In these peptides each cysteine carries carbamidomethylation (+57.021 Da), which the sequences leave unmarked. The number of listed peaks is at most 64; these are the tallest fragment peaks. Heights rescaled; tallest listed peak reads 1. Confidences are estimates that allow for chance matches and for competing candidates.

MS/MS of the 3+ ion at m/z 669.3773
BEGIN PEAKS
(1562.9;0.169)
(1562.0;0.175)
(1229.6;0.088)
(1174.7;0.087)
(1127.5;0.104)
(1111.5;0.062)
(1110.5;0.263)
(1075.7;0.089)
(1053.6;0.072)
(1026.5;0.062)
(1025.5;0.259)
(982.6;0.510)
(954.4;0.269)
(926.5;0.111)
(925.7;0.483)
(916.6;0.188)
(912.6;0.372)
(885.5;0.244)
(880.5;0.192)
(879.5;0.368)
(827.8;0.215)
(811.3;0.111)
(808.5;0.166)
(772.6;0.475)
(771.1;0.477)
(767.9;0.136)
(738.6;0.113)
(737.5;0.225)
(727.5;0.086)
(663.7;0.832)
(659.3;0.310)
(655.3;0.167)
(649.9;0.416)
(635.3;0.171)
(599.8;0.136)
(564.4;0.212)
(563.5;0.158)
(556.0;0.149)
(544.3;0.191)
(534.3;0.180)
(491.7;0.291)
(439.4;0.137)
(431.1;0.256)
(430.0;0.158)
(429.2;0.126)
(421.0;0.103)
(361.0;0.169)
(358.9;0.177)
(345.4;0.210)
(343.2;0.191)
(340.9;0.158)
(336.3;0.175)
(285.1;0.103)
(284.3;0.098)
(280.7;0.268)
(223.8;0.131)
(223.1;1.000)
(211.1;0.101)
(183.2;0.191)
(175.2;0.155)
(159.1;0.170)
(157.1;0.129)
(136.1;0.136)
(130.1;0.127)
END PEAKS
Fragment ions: 175.2 = y1 +R, 280.7 = y4++ +DRN, 345.4 = y5++ +E, 1127.5 = y9, 564.4 = y9++, 599.8 = y10++ +A, 635.3 = y11++ +A, 727.5 = y13++ +AL, 771.1 = y14++ +S, 827.8 = y15++ +I, 912.6 = y17++ +GL, 183.2 = b1 +(+26)-R, 737.5 = b7, 808.5 = b8 +A, 879.5 = b9 +A, 1075.7 = b11 +PV, 659.3 = b13++ +LE, 1562.0 = b15 +ED, 916.6 = b17++ +RN, 157.1 = y1-H2O, 1110.5 = y9-NH3, 772.6 = b15-H2O++, 223.1 = y3++ or b2-NH3, 663.7 = precursor-H2O+++, 738.6 = b7 iso1, 880.5 = b9 iso1, 1111.5 = y9-NH3 iso1, 1562.9 = b15 iso1
Candidates, best first: {"(+26)-RGLISALAAPVLEEDRNR": 0.70}
Observed mass: 2005.110 Da

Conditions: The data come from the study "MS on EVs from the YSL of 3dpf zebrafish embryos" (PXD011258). The material is from Danio rerio. Experimental condition: material: extracellular vesicles. The peptides come from proteins digested with trypsin. MS/MS on LTQ Orbitrap, fragmentation by HCD. Fragment tolerance: 0.5 m/z.